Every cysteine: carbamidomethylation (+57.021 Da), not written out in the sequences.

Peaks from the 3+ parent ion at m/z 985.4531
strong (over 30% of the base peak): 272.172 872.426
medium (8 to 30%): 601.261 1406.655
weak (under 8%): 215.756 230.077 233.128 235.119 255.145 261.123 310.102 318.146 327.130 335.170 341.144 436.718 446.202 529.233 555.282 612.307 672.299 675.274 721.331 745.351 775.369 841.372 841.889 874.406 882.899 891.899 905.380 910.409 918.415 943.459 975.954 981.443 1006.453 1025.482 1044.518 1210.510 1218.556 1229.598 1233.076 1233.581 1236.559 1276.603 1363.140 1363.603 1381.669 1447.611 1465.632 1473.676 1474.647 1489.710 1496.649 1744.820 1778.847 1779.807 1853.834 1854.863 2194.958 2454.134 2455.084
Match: NDPYGQTEPHAPASPYGQTAPYGPADPR
Assignment confidence: 0.99
Modifications: none | Elemental formula: C130H184N36O44 | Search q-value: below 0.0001
Labelled peaks: b2 = 230.08, internal PY-CO = 233.13, internal PH = 235.12, y2-NH3 = 255.15, internal PY = 261.12, y2 = 272.17, b3-NH3 = 310.10, internal PYG = 318.15, b3 = 327.13, internal GPAD = 341.14, y8²⁺ = 436.72, internal PYGQ = 446.20, y5 = 555.28, internal PYGPAD = 601.26, y6 = 612.31, b6 = 675.27, y14²⁺ = 745.35, y7 = 775.37, y8 = 872.43, b17-H2O²⁺ = 882.90, b17²⁺ = 891.90, b8 = 905.38, y9 = 943.46, b19²⁺ = 1006.45, y20²⁺ = 1025.48, y10 = 1044.52, b11 = 1210.51, y12 = 1229.60, y24²⁺ = 1233.08, y24²⁺+i = 1233.58, y26²⁺ = 1363.14, b14-H2O = 1447.61, b14 = 1465.63, y14 = 1489.71, y17 = 1744.82

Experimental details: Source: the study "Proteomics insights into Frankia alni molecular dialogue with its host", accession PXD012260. The material is from Frankia alni ACN14a. Sample details: strain: ACN14a. Digestion enzyme: trypsin. The peptides were measured on Q Exactive.